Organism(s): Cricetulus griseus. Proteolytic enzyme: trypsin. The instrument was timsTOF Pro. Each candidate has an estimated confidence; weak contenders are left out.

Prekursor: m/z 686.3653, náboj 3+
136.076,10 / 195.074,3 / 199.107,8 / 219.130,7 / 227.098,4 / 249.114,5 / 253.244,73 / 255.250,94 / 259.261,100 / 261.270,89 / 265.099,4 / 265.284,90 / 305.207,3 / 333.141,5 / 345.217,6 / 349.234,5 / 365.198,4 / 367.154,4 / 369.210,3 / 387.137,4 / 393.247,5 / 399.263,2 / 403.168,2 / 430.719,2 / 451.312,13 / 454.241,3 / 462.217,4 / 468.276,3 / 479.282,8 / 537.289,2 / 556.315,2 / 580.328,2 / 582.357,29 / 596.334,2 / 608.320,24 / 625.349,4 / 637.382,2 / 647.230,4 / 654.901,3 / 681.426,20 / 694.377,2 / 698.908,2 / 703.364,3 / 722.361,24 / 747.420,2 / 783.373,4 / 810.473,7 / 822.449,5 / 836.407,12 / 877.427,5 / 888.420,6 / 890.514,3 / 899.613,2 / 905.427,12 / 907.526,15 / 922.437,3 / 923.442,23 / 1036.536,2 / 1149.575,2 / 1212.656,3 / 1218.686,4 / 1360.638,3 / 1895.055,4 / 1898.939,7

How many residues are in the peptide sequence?
13 residues in total.

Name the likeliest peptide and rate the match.
[TMTpro]-SSENNSLNPEVMK[TMTpro], probability 0.99

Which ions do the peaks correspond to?
y2 at 582.357, b3 at 608.320, b4 at 722.361, b6 at 923.442, y3 at 681.426, y5 at 907.526, y1 at 451.312, b6-H2O at 905.427, b5 at 836.407, b2 at 479.282, y4 at 810.473, y5-NH3 at 890.514, a3 at 580.328, b7 at 1036.536

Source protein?
Chromodomain Y-like protein (Cdyl, A0A8C2LHD5), residues 341 to 353.

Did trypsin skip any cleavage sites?
No, none.